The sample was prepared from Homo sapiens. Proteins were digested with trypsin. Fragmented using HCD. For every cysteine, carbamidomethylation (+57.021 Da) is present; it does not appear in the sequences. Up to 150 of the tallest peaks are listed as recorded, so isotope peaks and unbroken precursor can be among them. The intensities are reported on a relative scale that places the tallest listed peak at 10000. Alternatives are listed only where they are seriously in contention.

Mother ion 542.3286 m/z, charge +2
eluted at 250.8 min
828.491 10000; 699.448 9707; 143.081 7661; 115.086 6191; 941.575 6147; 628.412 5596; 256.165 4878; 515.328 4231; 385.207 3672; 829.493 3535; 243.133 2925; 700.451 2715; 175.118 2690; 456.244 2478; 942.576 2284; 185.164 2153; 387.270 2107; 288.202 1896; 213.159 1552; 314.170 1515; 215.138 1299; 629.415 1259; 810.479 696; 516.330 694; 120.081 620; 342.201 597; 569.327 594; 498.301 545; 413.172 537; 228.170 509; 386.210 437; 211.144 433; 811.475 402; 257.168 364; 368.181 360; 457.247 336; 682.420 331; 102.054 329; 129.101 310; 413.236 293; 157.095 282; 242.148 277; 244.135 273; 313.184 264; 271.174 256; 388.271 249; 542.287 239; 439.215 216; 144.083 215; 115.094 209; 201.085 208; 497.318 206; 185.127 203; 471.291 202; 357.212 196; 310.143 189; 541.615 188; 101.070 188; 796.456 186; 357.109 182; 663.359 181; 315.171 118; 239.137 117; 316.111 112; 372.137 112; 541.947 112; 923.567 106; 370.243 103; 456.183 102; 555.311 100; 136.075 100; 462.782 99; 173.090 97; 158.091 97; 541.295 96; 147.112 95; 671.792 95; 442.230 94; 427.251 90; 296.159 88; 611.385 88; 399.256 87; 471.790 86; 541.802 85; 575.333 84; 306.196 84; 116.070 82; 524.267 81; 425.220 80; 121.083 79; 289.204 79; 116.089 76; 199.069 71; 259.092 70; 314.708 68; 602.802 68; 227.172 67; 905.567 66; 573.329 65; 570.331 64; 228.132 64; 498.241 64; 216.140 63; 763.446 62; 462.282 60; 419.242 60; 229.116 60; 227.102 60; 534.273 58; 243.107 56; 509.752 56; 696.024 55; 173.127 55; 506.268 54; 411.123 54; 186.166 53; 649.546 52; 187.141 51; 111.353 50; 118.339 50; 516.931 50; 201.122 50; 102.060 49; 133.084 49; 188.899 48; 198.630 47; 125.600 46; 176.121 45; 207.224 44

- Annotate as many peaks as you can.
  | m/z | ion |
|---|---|
| 101.070 | imm(Q) |
| 102.054 | imm(E) |
| 115.086 | a1 |
| 116.089 | a1 isotope |
| 143.081 | b1 |
| 144.083 | b1 isotope |
| 158.091 | y1-NH3 |
| 173.090 | int. EA-CO |
| 175.118 | y1 |
| 176.121 | y1 isotope |
| 185.127 | int. AL |
| 185.164 | int. VL-CO |
| 186.166 | int. VL-CO isotope |
| 201.085 | int. EA |
| 213.159 | int. VL |
| 215.138 | int. LE-CO |
| 216.140 | int. LE-CO isotope |
| 228.132 | int. QV |
| 228.170 | a2 |
| 242.148 | int. LQ |
| 243.133 | int. LE |
| 244.135 | int. LE isotope |
| 256.165 | b2 |
| 257.168 | b2 isotope |
| 271.174 | y2-NH3 |
| 288.202 | y2 |
| 289.204 | y2 isotope |
| 296.159 | int. LEA-H2O |
| 306.196 | y5-NH3 2+ |
| 313.184 | int. ALQ |
| 314.170 | int. LEA |
| 314.708 | y5 2+ |
| 315.171 | int. LEA isotope |
| 357.212 | a3 |
| 370.243 | y3-NH3 |
| 385.207 | b3 |
| 386.210 | b3 isotope |
| 387.270 | y3 |
| 388.271 | y3 isotope |
| 427.251 | int. LEAL |
| 442.230 | int. EALQ |
| 456.244 | b4 |
| 457.247 | b4 isotope |
| 462.282 | y8-H2O 2+ |
| 462.782 | y8-NH3 2+ |
| 471.291 | y8 2+ |
| 471.790 | y8 2+ isotope |
| 497.318 | y4-H2O |
| 498.301 | y4-NH3 |
| 515.328 | y4 |
| 516.330 | y4 isotope |
| 569.327 | b5 |
| 570.331 | b5 isotope |
| 611.385 | y5-NH3 |
| 628.412 | y5 |
| 629.415 | y5 isotope |
| 682.420 | y6-NH3 |
| 699.448 | y6 |
| 700.451 | y6 isotope |
| 796.456 | b7 |
| 810.479 | y7-H2O |
| 811.475 | y7-H2O isotope |
| 828.491 | y7 |
| 829.493 | y7 isotope |
| 923.567 | y8-H2O |
| 941.575 | y8 |
| 942.576 | y8 isotope |

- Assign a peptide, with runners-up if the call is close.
  (carb)-VLEALQVLR (firm, 99%)

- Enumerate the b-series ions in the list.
  b1, b2, b3, b4, b5 and b7.